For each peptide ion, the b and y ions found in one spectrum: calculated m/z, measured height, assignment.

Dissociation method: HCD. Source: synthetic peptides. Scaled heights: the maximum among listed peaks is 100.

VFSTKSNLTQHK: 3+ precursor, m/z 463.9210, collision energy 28
147.1128 9 y1
247.1441 10 b2
284.1717 5 y2
412.2303 1 y3
478.2696 7 y8++
513.2780 6 y4
528.7935 8 y9++
572.3094 100 y10++
626.3621 3 y5
645.8437 65 y11++
740.4050 4 y6
827.4370 12 y7
955.5320 3 y8

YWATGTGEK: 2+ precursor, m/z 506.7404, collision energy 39
147.1128 55 y1
276.1554 12 y2
333.1768 39 y3
350.1499 21 b2
421.1870 3 b3
434.2245 23 y4
491.2460 45 y5
592.2937 49 y6
663.3308 100 y7
849.4101 16 y8

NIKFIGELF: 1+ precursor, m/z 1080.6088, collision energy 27
228.1343 20 b2
356.2292 27 b3
503.2976 100 b4
616.3817 88 b5
673.4032 14 b6
725.3868 20 y6
802.4457 49 b7
853.4818 49 y7
915.5298 65 b8

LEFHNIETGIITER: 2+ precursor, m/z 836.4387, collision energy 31
175.1190 18 y1
243.1339 17 b2
304.1616 3 y2
390.2024 2 b3
405.2092 9 y3
518.2933 8 y4
527.2612 17 b4
631.3774 3 y5
641.3042 30 b5
641.8411 53 y11++
688.3988 16 y6
715.3754 27 y12++
754.3882 14 b6
779.8966 5 y13++
789.4465 31 y7
883.4308 9 b7
918.4891 69 y8
1031.5731 57 y9
1145.6161 100 y10
1154.5841 5 b10
1282.6750 16 y11
1429.7434 5 y12

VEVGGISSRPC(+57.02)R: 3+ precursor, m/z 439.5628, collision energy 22
175.1190 1 y1
229.1183 24 b2
328.1867 2 b3
338.1714 1 y5++
381.6874 1 y6++
385.2082 1 b4
432.2024 1 y3
438.2294 1 y7++
466.7402 3 y8++
495.2509 32 y9++
544.7851 100 y10++
555.3137 1 b6
588.3035 1 y4
609.3064 24 y11++
932.4731 1 y8

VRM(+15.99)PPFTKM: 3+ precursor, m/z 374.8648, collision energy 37
128.5920 2 b2++
150.0583 13 y1
202.1097 38 b3++
250.6361 2 b4++
256.1768 81 b2
278.1533 32 y2
379.2010 13 y3
403.2122 100 b3
500.2650 3 b4
526.2694 8 y4
623.3221 6 y5
720.3749 2 y6

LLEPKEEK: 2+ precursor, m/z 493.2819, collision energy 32
147.1128 7 y1
227.1754 61 b2
276.1554 11 y2
315.6765 5 y5++
356.2180 7 b3
380.1978 3 y6++
405.1980 7 y3
436.7398 18 y7++
533.2930 7 y4
581.3657 1 b5
630.3457 100 y5
710.4083 6 b6
759.3883 55 y6
839.4509 3 b7
872.4724 24 y7

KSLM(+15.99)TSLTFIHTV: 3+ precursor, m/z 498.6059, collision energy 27
110.0706 36 Imm-H
118.0863 7 y1
219.1339 6 y2
308.6763 8 y5++
332.6703 7 b6++
356.1928 60 y3
359.2001 8 y6++
439.7362 18 b8++
469.2769 40 y4
476.2537 17 b4
577.3014 16 b5
616.3453 63 y5
664.3334 66 b6
717.3930 100 y6
777.4175 54 b7
830.4771 23 y7
878.4652 16 b8

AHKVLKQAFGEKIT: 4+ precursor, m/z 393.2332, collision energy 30
120.0655 43 y1
209.1033 100 b2
218.6370 2 b4++
233.1496 6 y2
269.1729 3 b7+++
274.1579 4 y5++
275.1790 2 b5++
292.8520 3 b8+++
337.1983 16 b3
339.2265 11 b6++
341.8748 2 b9+++
347.6921 3 y6++
361.2445 28 y3
403.2558 34 b7++
436.2667 23 b4
438.7743 36 b8++
454.6099 2 y12+++
490.2871 11 y4
500.2962 3 y13+++
511.2875 4 y9++
540.8193 2 b10++
547.3086 56 y5
549.3508 13 b5
605.3406 4 b11++
677.4457 4 b6
694.3770 3 y6
805.5043 2 b7
1209.6738 1 b11

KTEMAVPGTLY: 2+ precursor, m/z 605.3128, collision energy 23
182.0812 27 y1
230.1499 1 b2
295.1652 17 y2
359.1925 1 b3
379.1993 1 b7++
396.2129 1 y3
407.7100 1 b8++
453.2344 1 y4
458.2339 12 b9++
490.2330 2 b4
514.7759 6 b10++
550.2871 99 y5
561.2701 9 b5
649.3555 7 y6
660.3385 100 b6
720.3926 1 y7
757.3913 2 b7
814.4128 3 b8
851.4332 1 y8
915.4604 35 b9
1028.5444 26 b10